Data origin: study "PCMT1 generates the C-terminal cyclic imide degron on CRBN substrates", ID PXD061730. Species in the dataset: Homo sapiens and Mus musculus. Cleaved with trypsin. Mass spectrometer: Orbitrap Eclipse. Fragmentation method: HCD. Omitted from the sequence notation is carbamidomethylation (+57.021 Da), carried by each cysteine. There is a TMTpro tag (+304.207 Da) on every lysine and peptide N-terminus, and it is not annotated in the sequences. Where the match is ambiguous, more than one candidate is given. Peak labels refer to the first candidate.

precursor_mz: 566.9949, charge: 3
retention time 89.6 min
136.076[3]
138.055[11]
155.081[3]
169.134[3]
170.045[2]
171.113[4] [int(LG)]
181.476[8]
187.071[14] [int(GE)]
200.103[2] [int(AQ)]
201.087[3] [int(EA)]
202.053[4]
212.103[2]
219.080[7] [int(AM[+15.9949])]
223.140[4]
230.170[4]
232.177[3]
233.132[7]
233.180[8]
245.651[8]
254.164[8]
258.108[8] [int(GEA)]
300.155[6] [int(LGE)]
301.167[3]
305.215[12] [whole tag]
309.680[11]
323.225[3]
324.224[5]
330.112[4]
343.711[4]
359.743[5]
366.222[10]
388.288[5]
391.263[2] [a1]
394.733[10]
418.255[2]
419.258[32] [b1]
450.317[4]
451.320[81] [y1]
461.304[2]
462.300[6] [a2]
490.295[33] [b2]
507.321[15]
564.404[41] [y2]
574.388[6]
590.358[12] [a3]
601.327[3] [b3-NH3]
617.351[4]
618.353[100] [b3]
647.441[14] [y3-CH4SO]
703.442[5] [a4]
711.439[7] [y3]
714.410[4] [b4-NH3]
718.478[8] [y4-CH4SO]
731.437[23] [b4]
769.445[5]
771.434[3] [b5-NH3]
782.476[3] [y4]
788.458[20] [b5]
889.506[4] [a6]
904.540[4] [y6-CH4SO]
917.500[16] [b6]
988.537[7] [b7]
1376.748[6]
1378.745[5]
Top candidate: NAQLGEAM[+15.9949]IK - 99%
Modifications: oxidation on M8 | Elemental formula: C61[13C]14H129N15[15N]4O22S | Monoisotopic mass: 1697.9631 Da | Bonds covered: 9 of 9 | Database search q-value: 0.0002 | Measured neutral mass: 1697.963 Da